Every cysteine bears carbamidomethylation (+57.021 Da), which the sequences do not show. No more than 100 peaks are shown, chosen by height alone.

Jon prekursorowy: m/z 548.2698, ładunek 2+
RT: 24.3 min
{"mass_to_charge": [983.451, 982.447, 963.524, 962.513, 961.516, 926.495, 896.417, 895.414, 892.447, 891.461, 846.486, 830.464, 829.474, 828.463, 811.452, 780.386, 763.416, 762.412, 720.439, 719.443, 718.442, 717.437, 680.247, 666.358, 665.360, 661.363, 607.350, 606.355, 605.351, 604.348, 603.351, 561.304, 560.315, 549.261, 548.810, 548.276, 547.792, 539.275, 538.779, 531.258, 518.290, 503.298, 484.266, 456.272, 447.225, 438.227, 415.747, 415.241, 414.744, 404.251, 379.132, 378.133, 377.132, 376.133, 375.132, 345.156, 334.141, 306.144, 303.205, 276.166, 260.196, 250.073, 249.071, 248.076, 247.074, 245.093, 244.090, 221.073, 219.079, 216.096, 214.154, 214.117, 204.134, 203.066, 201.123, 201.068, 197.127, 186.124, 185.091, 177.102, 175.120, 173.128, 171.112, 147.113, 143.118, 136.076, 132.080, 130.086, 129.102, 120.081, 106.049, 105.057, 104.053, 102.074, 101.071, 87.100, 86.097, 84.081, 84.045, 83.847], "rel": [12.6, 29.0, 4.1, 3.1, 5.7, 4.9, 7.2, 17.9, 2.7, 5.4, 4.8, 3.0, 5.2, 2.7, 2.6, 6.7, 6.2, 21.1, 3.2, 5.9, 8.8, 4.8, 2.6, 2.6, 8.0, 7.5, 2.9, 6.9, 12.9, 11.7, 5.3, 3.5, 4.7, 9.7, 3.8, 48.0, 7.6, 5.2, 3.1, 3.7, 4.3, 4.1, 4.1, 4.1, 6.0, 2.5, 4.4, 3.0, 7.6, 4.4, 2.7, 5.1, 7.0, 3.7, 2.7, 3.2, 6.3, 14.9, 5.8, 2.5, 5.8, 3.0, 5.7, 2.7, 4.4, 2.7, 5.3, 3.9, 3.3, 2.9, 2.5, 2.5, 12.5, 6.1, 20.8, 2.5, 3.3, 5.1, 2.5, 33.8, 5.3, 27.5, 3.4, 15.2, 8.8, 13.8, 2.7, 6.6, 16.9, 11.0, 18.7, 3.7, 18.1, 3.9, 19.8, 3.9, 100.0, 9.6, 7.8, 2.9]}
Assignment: ISDDFNTVGK, 0.99
Modifications: none
Elemental formula: C47H74N12O18
Monoisotopic mass: 1094.5244 Da
Matched intensity: 39%
Backbone bonds with an ion: 9 of 9
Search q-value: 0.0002
Source protein: Phosphotransferase (PSYICH_LOCUS6311, A0A9P0GD33)
Organism: Psylliodes chrysocephalus
Explained peaks: y1 147.113, y2 204.134, y3 303.205, y4 404.251, y5 518.290, y6 665.360, y7 780.386, y8 895.414, y9 982.447, b2 201.123, y1-H2O 129.102, y1-NH3 130.086, y2-H2O 186.124, a2 173.128, K-NH3 immonium 84.081, L/I immonium 86.097, F immonium 120.081, L/I immonium 13C 87.100, y6 13C 666.358, y8 13C 896.417, y9 13C 983.451

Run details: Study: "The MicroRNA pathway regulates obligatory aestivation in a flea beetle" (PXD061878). Sample species: Psylliodes chrysocephalus. The digesting enzyme was trypsin. Spectra were acquired by HCD fragmentation; the instrument was Q Exactive.